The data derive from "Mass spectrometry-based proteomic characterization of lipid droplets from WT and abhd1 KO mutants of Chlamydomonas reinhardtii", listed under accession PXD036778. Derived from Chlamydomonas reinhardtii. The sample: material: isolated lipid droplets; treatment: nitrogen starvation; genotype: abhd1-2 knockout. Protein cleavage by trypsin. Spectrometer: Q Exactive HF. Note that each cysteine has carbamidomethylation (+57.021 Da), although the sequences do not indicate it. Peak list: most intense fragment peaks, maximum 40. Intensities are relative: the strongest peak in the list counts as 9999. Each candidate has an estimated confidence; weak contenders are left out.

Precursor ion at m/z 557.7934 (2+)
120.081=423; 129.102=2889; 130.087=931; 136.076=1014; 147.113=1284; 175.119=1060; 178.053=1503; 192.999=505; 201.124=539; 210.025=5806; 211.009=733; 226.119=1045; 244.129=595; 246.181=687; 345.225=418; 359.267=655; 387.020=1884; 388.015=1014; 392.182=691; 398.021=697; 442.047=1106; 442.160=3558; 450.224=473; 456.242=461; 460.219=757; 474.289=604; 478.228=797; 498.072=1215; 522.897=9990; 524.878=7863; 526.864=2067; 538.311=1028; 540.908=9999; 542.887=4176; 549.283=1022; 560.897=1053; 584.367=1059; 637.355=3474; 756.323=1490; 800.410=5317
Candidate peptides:
* ADKYYDLVK - firm
Modified residues: none
Elemental formula: C52H79N11O16
Precursor mass error: +1.5 ppm
Intensity explained: 31%
Backbone bonds with an ion: 6 of 8
Organism: Chlamydomonas reinhardtii
Order not shown by the fragments: A1-K3
Ions assigned:
y6	800.410
int YYD	442.160
y5	637.355
y1-H2O	129.102
b6	756.323
y1	147.113
precursor-NH3^2	549.283
Y immonium	136.076
y1-NH3	130.087
b4	478.228
b4-H2O	460.219
int YDL	392.182
y2	246.181
y3	359.267
y4	474.289
y7-NH3^2	456.242